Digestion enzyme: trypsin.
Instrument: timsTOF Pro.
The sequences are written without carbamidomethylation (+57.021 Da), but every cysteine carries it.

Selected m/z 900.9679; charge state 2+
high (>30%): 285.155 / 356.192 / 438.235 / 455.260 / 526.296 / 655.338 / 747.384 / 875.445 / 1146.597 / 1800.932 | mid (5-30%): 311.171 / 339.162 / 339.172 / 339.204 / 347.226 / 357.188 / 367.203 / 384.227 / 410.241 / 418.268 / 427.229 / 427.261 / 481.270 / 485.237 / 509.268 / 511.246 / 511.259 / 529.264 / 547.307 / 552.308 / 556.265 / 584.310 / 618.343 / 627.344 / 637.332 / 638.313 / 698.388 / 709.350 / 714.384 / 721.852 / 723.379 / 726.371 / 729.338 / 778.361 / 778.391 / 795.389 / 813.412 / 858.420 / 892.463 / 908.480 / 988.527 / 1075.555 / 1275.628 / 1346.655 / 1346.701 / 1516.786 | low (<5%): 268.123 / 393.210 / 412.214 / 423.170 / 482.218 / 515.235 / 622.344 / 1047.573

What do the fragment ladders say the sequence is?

The 2+ precursor at m/z 900.9679 corresponds to a neutral mass of 1799.921 Da.

y ions: C-terminus first, starting mass water plus a proton (19.018):
y(n) 347.226: +328.208 = a stretch that the mass alone does not identify
y(n) 418.268: +71.042 = A
y(n) 547.307: +129.039 = E
y(n) 618.343: +71.036 = A
y(n) 747.384: +129.041 = E
y(n) 875.445: +128.061 = Q
y(n) 988.527: +113.082 = L/I
y(n) 1075.555: +87.028 = S
y(n) 1146.597: +71.042 = A
y(n) 1275.628: +129.031 = E
y(n) 1516.786: +241.158 = tentatively L/I + Q, order unknown
MH+ minus the last y ion: 284.14 = tentatively F + H, or Q + R, order unknown

b series (read from the N-terminus; start 1.007, a proton):
b(n) 285.155: +284.148 = tentatively Q + R, order unknown
b(n) 356.192: +71.037 = A
b(n) 455.260: +99.068 = V
b(n) 526.296: +71.036 = A
b(n) 655.338: +129.042 = E
b(n) 726.371: +71.033 = A
b(n) 813.412: +87.041 = S

Combined: [284.148]AVAEASLQEAEA[328.208]. These steps give only the mass of each gap. I and L are not distinguished.

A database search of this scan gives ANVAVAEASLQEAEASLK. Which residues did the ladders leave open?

Gap 284.148 -> ANV (284.148)
Gap 328.208 -> SLK (328.211)
Calculated mass 1799.927 Da; observed 1799.921 Da.

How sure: very strong, 99%
Peak assignments: b3 at 285.155; b4-NH3 at 339.162; y3 at 347.226; b4 at 356.192; y4 at 418.268; a5 at 427.261; b5-NH3 at 438.235; b5 at 455.260; b6-NH3 at 509.268; b6 at 526.296; y5 at 547.307; y6 at 618.343; a7 at 627.344; b7-H2O at 637.332; y12^2 at 638.313; b7 at 655.338; b8-NH3 at 709.350; y14^2 at 723.379; b8 at 726.371; y7 at 747.384; b9-H2O at 795.389; b9 at 813.412; y8-NH3 at 858.420; y8 at 875.445; parent-NH3^2 at 892.463; b10-H2O at 908.480; y9 at 988.527; y10 at 1075.555; y11 at 1146.597; y12 at 1275.628; y15 at 1516.786; parent at 1800.932